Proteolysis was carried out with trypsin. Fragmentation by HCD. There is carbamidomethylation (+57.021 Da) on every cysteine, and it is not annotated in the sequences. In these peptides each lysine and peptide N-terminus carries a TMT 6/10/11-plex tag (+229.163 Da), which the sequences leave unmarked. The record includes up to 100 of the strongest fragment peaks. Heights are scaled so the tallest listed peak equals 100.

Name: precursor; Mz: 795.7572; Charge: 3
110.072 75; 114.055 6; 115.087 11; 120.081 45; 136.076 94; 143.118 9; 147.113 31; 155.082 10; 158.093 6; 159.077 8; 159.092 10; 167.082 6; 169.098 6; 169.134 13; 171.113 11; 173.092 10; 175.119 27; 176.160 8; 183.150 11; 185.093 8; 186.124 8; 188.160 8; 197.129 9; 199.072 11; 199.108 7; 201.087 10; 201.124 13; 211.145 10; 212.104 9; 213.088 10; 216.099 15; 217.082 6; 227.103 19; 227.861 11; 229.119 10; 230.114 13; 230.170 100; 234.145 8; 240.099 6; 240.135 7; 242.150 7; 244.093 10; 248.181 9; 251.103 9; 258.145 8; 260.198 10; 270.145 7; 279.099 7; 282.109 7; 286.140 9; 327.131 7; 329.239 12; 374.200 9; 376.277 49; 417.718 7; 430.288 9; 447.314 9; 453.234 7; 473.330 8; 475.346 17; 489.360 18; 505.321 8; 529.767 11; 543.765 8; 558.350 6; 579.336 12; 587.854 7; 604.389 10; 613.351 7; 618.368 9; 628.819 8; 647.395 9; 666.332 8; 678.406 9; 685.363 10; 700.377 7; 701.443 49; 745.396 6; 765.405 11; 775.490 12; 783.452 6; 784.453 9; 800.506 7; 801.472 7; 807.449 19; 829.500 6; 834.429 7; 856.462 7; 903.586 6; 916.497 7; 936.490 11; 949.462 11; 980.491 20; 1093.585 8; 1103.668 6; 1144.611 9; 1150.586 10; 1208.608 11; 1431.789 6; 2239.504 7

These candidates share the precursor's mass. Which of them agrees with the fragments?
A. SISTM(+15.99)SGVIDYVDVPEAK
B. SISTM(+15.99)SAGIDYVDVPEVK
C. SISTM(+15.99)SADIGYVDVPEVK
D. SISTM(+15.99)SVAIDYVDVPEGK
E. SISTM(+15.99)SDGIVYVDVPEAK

B, sequence SISTM(+15.99)SAGIDYVDVPEVK. Matched fragment ions of the b and y series: 5 for A, 11 for B, 9 for C, 4 for D and 5 for E.

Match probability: 99%
Fragment ions:
136.076 → imm. Y
216.099 → internal-SAG
230.170 → intact tag
242.150 → internal-AGI
286.140 → internal-GID
376.277 → y1
430.288 → b2
475.346 → y2
604.389 → y3
618.368 → b4
701.443 → y4
765.405 → b5
800.506 → y5
834.429 → b6-18
916.497 → b8-64
980.491 → b8
1093.585 → b9
1144.611 → b10-64
1208.608 → b10